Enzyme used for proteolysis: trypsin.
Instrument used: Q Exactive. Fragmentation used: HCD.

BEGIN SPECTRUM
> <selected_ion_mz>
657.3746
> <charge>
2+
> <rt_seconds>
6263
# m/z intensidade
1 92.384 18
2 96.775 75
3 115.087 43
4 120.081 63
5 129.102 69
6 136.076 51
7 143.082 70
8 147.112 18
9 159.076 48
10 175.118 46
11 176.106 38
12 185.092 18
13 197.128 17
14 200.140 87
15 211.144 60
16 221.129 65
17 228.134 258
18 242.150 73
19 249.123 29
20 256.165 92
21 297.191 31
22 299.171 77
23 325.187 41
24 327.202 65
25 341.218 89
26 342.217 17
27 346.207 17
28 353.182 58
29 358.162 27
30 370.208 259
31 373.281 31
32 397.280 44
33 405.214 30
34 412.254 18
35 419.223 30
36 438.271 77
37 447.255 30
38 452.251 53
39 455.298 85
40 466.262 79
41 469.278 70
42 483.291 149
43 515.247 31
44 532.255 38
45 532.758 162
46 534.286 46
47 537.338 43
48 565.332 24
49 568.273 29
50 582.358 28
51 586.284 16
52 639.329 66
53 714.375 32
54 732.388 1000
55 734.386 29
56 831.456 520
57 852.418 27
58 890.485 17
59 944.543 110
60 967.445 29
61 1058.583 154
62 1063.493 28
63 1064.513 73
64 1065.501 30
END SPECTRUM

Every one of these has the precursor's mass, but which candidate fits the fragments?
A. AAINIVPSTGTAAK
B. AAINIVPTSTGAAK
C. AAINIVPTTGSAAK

B, AAINIVPTSTGAAK. Match counts for b and y ions: 11 for A, 13 for B and 11 for C.

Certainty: firm, 99%
Identified fragments:
147.112  y1
346.207  y4
447.255  y5
534.286  y6
732.388  y8
831.456  y9
944.543  y10
1058.583  y11
143.082  b2
256.165  b3
370.208  b4
483.291  b5
582.358  b6
129.102  y1-H2O
200.140  y2-H2O
714.375  y8-H2O
353.182  b4-NH3
466.262  b5-NH3
565.332  b6-NH3
115.087  a2
342.217  a4
455.298  a5
159.076  internal TG
197.128  internal VP
228.134  internal IN
299.171  internal AIN
327.202  internal NIV
341.218  internal INI
412.254  internal AINI
515.247  internal PTSTGA